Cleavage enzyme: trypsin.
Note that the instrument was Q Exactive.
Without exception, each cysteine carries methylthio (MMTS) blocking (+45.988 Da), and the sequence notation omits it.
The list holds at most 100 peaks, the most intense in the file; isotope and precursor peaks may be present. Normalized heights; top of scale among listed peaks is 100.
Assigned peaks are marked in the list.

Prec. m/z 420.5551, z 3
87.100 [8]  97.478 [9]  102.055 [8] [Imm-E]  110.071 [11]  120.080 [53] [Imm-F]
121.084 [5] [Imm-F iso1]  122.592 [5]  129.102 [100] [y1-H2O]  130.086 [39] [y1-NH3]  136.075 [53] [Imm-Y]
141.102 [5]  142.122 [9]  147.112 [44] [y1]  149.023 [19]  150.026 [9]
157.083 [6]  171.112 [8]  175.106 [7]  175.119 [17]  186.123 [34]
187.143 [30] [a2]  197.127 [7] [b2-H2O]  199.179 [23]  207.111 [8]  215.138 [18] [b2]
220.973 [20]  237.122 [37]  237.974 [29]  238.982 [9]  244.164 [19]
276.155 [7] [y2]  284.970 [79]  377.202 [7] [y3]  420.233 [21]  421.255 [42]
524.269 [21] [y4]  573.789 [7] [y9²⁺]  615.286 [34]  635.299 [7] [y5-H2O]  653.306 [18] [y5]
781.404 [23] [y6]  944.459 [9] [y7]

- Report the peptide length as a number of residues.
  Residues: 10.

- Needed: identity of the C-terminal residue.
  That is lysine (K).

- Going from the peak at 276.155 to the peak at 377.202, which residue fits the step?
  The observed gap, 101.047, agrees with the residue mass of threonine (T), 101.048.

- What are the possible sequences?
  ITTYKEFTEK
Posterior probability: 99%
Alternative assignments: none

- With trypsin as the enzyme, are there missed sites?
  Missed after K5; count 1.

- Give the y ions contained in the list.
  y1, y2, y3, y4, y5, y6, y7 and y9.

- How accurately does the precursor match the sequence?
  With a calculated m/z of 420.5554, the error comes to -0.8 ppm.